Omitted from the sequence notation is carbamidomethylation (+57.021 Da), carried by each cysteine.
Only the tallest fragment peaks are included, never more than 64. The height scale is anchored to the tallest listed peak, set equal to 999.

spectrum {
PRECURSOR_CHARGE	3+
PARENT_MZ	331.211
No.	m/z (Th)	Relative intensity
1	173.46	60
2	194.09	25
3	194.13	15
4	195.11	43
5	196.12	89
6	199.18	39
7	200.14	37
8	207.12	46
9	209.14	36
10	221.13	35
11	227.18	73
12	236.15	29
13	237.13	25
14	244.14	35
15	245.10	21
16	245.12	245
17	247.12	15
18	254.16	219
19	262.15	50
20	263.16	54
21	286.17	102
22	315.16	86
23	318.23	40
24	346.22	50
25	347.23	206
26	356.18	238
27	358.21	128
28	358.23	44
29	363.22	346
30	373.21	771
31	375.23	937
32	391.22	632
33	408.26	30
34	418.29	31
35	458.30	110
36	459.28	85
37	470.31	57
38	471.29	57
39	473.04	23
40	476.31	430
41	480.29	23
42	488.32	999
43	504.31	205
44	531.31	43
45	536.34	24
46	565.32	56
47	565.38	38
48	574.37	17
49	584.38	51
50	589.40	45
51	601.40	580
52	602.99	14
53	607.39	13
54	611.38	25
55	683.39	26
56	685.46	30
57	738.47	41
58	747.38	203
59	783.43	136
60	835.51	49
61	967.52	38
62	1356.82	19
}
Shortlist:
1. RPHLLLSR (99%)
Explained intensity: 72%
Backbone bonds with an ion: 6 of 7
Source protein: Polynucleotide 5'-hydroxyl-kinase NOL9 (Nol9, Q3TZX8)
Protein positions: 24-31
Residues the ladder does not order: S7-R8
Identified fragments: 196.12 b3²⁺; 236.15 b2-H2O; 237.13 b2-NH3; 244.14 y2-H2O; 245.12 y2-NH3; 254.16 b2; 262.15 y2; 358.21 y3-NH3; 363.22 a3; 373.21 b3-H2O; 375.23 y3; 391.22 b3; 470.31 y4-H2O; 471.29 y4-NH3; 476.31 a4; 488.32 y4; 504.31 b4; 584.38 y5-NH3; 601.40 y5; 738.47 y6; 835.51 y7

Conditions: The sample under study is from Mus musculus. Recorded for this sample: treatment: proximity-dependent biotinylation of Lima1 interactors; extract: anti-biotin antibody enrichment of biotinylated peptides. Proteolysis: trypsin. MS instrument: timsTOF Pro. The software merged each recognised isotope cluster into one peak at charge 1.